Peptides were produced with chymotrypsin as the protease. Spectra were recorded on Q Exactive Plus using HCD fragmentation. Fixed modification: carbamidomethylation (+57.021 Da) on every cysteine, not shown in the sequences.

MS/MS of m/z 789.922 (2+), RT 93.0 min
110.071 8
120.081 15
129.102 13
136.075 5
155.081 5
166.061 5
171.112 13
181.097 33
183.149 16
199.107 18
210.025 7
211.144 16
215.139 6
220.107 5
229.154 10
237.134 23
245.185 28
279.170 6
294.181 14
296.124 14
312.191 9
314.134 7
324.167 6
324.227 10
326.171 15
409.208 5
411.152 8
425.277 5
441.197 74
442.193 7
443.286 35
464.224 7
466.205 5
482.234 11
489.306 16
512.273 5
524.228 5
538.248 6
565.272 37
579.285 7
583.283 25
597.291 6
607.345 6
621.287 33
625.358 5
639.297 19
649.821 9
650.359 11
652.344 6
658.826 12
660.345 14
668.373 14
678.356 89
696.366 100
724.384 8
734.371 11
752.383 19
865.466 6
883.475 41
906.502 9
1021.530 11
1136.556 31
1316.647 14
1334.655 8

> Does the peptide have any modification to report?
No, none to report.

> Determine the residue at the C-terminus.
Leucine or isoleucine, L/I.

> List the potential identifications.
VHSSATIPLDDPTLL, 0.99

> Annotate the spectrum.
{"110.071": "imm(H)", "171.112": "internal PT-CO", "181.097": "internal PT-H2O", "183.149": "internal IP-CO", "199.107": "internal PT", "211.144": "internal IP", "215.139": "internal TI", "237.134": "b2", "245.185": "y2", "294.181": "internal TIP-H2O", "296.124": "internal DPT-H2O", "312.191": "internal TIP", "314.134": "internal DPT", "324.167": "b3", "324.227": "internal IPL", "326.171": "internal PLD", "425.277": "y4-H2O", "441.197": "internal PLDD", "443.286": "y4", "464.224": "b5-H2O", "482.234": "b5", "538.248": "internal PLDDP", "565.272": "b6-H2O", "583.283": "b6", "639.297": "internal PLDDPT", "658.826": "b13-H2O++", "668.373": "a7", "678.356": "b7-H2O", "696.366": "b7", "865.466": "y8-H2O", "883.475": "y8", "906.502": "b9", "1021.530": "b10", "1136.556": "b11", "1316.647": "b13-H2O", "1334.655": "b13"}

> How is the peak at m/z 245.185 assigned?
The signal at m/z 245.185 is annotated y2: the last 2 residues (LL), charge 1+.

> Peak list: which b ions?
b2, b3, b5, b6, b7, b9, b10, b11 and b13.

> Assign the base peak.
m/z: 696.366 | Ion: b7 | Description: the first 7 residues (VHSSATI), charge 1+